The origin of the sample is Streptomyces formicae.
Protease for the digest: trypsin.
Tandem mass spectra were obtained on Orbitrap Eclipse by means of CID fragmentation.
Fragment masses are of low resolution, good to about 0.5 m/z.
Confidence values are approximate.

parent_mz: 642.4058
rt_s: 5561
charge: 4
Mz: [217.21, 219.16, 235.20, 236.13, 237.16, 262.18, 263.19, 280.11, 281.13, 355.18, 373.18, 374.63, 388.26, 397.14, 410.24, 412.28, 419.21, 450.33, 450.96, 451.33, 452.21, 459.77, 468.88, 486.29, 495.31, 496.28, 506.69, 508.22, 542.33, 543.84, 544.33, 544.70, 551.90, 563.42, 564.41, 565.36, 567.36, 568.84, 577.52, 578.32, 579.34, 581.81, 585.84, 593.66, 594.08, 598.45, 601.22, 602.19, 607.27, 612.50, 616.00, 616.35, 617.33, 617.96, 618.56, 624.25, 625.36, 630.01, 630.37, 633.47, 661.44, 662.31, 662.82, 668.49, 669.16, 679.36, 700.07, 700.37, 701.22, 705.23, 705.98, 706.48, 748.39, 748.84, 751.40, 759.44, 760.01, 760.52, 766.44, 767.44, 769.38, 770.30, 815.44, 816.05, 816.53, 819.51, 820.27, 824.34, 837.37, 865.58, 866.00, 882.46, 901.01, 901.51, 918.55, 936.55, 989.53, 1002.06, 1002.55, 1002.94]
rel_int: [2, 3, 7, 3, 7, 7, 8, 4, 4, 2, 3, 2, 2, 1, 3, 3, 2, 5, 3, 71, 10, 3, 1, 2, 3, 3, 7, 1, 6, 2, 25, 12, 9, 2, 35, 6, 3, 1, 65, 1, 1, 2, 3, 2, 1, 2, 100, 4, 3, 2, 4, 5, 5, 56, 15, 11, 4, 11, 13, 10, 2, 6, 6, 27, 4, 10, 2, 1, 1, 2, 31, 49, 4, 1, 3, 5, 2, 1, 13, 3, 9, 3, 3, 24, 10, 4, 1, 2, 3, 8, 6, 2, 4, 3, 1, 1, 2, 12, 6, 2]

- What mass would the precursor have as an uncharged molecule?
  2565.594 Da, from (m/z − 1.00728) × 4.

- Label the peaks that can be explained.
  451.33 y1, 452.21 y1 iso1, 551.90 y8-H2O++, 564.41 y2, 565.36 y2 iso1, 617.96 b6++, 618.56 y9++, 679.36 y3, 766.44 y4, 767.44 y4 iso1, 816.05 b10++, 819.51 y5-H2O, 837.37 y5, 865.58 b11++, 1002.06 b14++

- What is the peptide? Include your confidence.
  (+304.21)-LLASLK(+304.21)PDAIVASDLK(+304.21), probability 99%

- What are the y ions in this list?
  y1, y2, y3, y4, y5 and y9.

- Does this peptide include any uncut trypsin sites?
  No, none.

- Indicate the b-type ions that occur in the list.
  b6, b10, b11 and b14.

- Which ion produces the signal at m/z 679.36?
  The peak at m/z 679.36 is assigned to y3, which represents the last 3 residues (DLK), charge 1+.